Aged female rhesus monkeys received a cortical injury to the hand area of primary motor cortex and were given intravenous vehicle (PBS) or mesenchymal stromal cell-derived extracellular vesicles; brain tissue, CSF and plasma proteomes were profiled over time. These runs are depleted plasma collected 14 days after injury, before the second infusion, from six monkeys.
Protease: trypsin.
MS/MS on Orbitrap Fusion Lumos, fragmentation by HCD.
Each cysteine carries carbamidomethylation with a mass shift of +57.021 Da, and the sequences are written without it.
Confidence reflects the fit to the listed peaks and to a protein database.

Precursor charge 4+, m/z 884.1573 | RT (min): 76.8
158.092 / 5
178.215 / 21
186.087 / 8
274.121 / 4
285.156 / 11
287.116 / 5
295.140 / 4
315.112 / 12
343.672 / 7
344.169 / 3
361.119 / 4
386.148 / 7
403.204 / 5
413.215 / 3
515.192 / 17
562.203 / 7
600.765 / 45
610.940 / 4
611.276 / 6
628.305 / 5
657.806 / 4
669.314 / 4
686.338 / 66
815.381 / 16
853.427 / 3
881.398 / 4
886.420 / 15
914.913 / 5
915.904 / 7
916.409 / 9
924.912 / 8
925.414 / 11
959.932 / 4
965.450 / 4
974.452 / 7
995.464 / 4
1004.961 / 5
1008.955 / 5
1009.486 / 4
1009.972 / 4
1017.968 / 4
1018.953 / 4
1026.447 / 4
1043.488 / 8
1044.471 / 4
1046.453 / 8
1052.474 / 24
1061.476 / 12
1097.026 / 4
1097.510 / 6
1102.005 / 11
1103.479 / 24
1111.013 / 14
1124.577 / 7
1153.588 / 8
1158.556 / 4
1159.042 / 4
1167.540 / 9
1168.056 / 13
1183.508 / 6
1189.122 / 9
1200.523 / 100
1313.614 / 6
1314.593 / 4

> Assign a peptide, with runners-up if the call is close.
NAVQQSPKRDPCGCYSVSSVLPGCAEPWNNR
Match confidence: 0.99

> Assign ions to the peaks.
158.092 -> a2+ | 186.087 -> b2+ | 285.156 -> b3+ | 295.140 -> y4++ | 315.112 -> PCG internal | 343.672 -> y5++ | 361.119 -> CAE internal | 386.148 -> PGCA internal | 403.204 -> y3+ | 413.215 -> b4+ | 515.192 -> PGCAE internal | 600.765 -> y10++ | 611.276 -> b6-NH3+ | 628.305 -> b6+ | 669.314 -> y5-NH3+ | 686.338 -> y5+ | 815.381 -> y6+ | 881.398 -> b15++ | 886.420 -> y7+ | 915.904 -> b16-H2O++ | 916.409 -> b16-NH3++ | 924.912 -> b16++ | 925.414 -> b16++ isotope | 959.932 -> y17-NH3++ | 965.450 -> b17-H2O++ | 974.452 -> b17++ | 1008.955 -> b18-H2O++ | 1017.968 -> b18++ | 1044.471 -> b28+++ | 1046.453 -> y8+ | 1052.474 -> b19-H2O++ | 1061.476 -> b19++ | 1102.005 -> b20-H2O++ | 1103.479 -> y9+ | 1111.013 -> b20++ | 1124.577 -> b10+ | 1158.556 -> b21-H2O++ | 1159.042 -> b21-NH3++ | 1167.540 -> b21++ | 1183.508 -> y10-NH3+ | 1200.523 -> y10+ | 1313.614 -> y11+

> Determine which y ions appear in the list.
y3, y4, y5, y6, y7, y8, y9, y10 and y11.

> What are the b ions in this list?
b2, b3, b4, b6, b10, b15, b16, b17, b18, b19, b20, b21 and b28.